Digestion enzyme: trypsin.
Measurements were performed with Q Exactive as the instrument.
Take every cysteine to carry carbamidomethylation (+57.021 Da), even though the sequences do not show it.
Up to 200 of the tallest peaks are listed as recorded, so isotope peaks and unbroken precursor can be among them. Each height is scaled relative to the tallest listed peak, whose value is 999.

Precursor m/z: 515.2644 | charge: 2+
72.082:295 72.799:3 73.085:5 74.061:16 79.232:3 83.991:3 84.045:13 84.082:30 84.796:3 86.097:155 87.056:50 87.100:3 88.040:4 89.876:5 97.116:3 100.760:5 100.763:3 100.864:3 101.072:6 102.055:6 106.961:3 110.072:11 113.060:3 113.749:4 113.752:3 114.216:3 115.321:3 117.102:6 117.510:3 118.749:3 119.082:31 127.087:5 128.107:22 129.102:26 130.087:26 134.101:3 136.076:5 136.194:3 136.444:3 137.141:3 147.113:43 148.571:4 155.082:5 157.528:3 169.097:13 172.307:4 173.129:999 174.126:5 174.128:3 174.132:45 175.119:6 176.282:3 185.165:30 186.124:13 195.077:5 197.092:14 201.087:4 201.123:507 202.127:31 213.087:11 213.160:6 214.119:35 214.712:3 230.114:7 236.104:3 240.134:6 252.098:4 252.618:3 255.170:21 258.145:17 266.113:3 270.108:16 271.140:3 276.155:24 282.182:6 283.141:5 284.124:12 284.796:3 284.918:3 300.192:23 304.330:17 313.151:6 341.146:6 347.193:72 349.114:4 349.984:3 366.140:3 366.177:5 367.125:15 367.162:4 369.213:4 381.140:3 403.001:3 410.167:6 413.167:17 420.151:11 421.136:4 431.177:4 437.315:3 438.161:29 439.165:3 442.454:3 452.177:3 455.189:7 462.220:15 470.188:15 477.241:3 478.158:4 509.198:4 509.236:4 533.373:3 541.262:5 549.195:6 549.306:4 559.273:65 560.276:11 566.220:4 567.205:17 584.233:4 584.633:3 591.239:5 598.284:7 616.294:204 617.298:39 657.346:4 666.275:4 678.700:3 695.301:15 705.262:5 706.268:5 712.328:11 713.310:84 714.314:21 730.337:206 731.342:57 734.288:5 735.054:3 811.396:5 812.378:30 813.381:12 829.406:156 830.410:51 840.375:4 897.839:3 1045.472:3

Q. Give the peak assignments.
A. 72.082 -> V immonium | 73.085 -> V immonium iso1 | 84.045 -> E-H2O immonium | 84.082 -> K-NH3 immonium | 86.097 -> L/I immonium | 87.056 -> N immonium | 87.100 -> L/I immonium iso1 | 88.040 -> D immonium | 102.055 -> E immonium | 127.087 -> internal GP-CO | 129.102 -> y1-H2O | 130.087 -> y1-NH3 | 147.113 -> y1 | 155.082 -> internal GP | 173.129 -> a2 | 174.132 -> a2 iso1 | 185.165 -> internal LV-CO | 186.124 -> internal VN-CO | 201.087 -> internal AE | 201.123 -> b2 | 202.127 -> b2 iso1 | 213.087 -> internal PD | 213.160 -> internal LV | 214.119 -> internal VN | 258.145 -> y2-H2O | 270.108 -> internal GPD | 271.140 -> internal VNG | 276.155 -> y2 | 282.182 -> b3-H2O | 284.124 -> internal PDA | 300.192 -> b3 | 341.146 -> internal GPDA | 347.193 -> y3 | 413.167 -> internal PDAE | 462.220 -> y4 | 541.262 -> y5-H2O | 559.273 -> y5 | 560.276 -> y5 iso1 | 598.284 -> y6-H2O | 616.294 -> y6 | 617.298 -> y6 iso1 | 712.328 -> y7-H2O | 713.310 -> y7-NH3 | 714.314 -> y7-NH3 iso1 | 730.337 -> y7 | 731.342 -> y7 iso1 | 811.396 -> y8-H2O | 812.378 -> y8-NH3 | 813.381 -> y8-NH3 iso1 | 829.406 -> y8 | 830.410 -> y8 iso1

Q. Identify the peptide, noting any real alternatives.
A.
#1 SLVNGPDAEK - 99%

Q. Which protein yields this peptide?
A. non-specific serine/threonine protein kinase (AK812_SmicGene21304, A0A1Q9DMQ7, Symbiodinium microadriaticum), residues 724 to 733; it is shared, with other genes numbering 6.

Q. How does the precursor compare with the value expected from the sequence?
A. The m/z should be 515.2642 in theory, so the error is +0.4 ppm.

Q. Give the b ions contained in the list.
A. b2 and b3.